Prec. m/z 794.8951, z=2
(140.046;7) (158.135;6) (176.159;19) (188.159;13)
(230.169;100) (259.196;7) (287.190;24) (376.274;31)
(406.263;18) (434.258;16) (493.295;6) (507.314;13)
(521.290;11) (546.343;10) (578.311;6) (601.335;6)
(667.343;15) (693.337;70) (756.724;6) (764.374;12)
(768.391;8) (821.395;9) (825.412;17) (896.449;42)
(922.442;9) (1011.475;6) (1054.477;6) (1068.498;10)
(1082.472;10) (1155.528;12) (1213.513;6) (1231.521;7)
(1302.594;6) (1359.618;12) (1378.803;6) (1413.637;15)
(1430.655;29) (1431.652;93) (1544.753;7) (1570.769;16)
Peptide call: [TMT6plex]-GFSGDAGTC[Carbamidomethyl]MK[TMT6plex] (99%)
Molecular formula: C61[13C]8H111N15[15N]2O21S2; Theoretical neutral mass: 1587.7791 Da; Precursor mass error: -2.2 ppm; Matched intensity: 65%; Cleavages seen: 10 of 10; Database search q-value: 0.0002; From protein: Mab21-like 2 (NEMVEDRAFT_v1g242056, A7S0T1); Location: 223-233; Stretches of unproven order: none
Peak assignments:
230.169  whole tag
693.337  b5
896.449  y6
376.274  y1
287.190  b1
406.263  a2
825.412  y5
434.258  b2
667.343  y3
507.314  y2
1155.528  y9
764.374  b6
521.290  b3
1068.498  y8
1082.472  b9
821.395  b7
922.442  b8
768.391  y4
259.196  a1
1213.513  b10
1054.477  a9
493.295  a3
578.311  b4
1011.475  y7
1302.594  y10

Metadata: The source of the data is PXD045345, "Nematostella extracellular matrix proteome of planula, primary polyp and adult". The sample originates from Nematostella vectensis. Sample conditions: material: decellularized mesoglea (extracellular matrix). Enzyme: trypsin. Mass spectrometer used: Q Exactive.